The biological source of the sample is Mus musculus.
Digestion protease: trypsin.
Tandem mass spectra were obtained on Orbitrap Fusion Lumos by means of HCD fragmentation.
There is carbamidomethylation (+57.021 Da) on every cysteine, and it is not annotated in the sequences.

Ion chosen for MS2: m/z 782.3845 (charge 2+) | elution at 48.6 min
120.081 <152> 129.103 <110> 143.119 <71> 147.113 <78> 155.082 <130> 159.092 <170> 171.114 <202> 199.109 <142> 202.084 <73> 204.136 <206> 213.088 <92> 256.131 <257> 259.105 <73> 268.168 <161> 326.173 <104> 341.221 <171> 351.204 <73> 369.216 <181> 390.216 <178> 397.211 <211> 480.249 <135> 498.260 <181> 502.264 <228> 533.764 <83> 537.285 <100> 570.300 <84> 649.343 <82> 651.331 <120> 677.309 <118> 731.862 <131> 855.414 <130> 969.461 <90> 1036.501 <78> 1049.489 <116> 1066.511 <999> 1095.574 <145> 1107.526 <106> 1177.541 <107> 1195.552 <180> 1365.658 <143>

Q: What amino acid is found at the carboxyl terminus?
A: It is lysine (K).

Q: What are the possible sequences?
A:
1. TPGLEPNGFNFWGK 99%

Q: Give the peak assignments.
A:
ion	m/z
y1	147.113
y2	204.136
y3	390.216
y4	537.285
y5	651.331
y7	855.414
y8	969.461
y9	1066.511
y9(2+)	533.764
y10	1195.552
y12	1365.658
y13(2+)	731.862
b2	199.109
b3	256.131
b4	369.216
b5	498.260
y1-H2O	129.103
y9-NH3	1049.489
y10-H2O	1177.541
b4-H2O	351.204
b5-H2O	480.249
a2	171.114
a4	341.221
internal PG	155.082
internal PGL	268.168
internal PGLE	397.211
internal PNGFNF	677.309
immonium F	120.081
immonium W	159.092

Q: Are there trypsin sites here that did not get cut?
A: It has none.